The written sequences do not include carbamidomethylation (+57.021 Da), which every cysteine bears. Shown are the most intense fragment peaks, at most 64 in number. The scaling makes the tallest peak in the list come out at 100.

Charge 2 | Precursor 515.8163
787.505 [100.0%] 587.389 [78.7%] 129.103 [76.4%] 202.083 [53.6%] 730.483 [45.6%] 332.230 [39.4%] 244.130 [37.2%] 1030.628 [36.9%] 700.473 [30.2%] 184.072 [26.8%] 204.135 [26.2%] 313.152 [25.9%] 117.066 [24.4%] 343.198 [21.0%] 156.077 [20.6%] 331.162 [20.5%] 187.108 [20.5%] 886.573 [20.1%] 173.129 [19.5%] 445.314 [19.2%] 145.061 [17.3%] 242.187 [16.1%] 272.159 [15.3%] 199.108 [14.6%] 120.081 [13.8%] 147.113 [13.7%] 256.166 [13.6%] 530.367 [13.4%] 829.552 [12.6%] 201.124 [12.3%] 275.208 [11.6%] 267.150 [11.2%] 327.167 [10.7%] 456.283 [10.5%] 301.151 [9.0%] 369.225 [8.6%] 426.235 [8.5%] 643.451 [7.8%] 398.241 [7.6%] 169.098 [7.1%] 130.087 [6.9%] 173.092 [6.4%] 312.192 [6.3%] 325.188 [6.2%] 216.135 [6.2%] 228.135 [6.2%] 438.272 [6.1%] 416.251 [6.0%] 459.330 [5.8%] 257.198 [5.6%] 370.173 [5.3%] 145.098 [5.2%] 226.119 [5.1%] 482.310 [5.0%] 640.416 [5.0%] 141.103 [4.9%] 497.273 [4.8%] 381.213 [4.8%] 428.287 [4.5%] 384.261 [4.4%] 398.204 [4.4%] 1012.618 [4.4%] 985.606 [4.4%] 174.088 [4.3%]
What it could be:
- SGVGKTALVAK | strong
Modifications: none; Elemental formula: C45H83N13O14; Monoisotopic mass: 1029.6182 Da; Share of listed intensity explained: 38%; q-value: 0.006; Neutral mass: 1029.618 Da; Stretches of unproven order: S1-G2, K5-A10
Interpreted peaks:
117.066 a2
129.103 y1-H2O
130.087 y1-NH3
145.061 b2
147.113 y1
201.124 y2-NH3
216.135 a3
226.119 b3-H2O
244.130 b3
301.151 b4
398.241 b9-H2O++
730.483 y7
787.505 y8
886.573 y9
1030.628 parent

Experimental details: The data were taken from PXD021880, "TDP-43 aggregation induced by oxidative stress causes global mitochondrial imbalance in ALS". The sample was taken from Mus musculus. Protein digestion was performed with trypsin. The measurements were made on Q Exactive HF. Fragments with a clear isotope pattern were recalculated as singly charged ions.